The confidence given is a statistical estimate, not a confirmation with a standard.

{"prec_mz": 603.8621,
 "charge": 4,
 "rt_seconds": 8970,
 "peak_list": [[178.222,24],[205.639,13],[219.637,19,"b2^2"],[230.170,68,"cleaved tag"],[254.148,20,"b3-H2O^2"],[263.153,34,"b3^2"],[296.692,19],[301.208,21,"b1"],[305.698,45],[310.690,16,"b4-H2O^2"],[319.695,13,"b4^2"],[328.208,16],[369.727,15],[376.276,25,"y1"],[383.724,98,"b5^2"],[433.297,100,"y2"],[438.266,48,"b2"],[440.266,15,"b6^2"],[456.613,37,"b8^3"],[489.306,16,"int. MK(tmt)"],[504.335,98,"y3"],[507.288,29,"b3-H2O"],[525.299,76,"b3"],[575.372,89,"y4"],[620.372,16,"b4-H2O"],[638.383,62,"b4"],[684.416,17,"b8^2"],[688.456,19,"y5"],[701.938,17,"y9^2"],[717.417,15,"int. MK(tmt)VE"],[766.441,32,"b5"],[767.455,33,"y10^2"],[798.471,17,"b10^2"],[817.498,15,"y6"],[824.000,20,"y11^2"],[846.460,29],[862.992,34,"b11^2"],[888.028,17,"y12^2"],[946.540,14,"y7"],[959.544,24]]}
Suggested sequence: (tmt)-AHSIQIMK(tmt)VEEIAAGK(tmt)
Reliability: 99%
PTMs: a TMT 6/10/11-plex tag on the N-terminus, a TMT 6/10/11-plex tag on K8 and a TMT 6/10/11-plex tag on K16 | Theoretical neutral mass: 2411.4179 Da | Matched intensity: 86% | Bond coverage: 15 of 15 | Neutral mass: 2411.419 Da | Order not shown by the fragments: none

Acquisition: The biological source of the sample is Mus musculus. The proteins underwent trypsin digestion. Data were collected with HCD fragmentation on Orbitrap Fusion Lumos.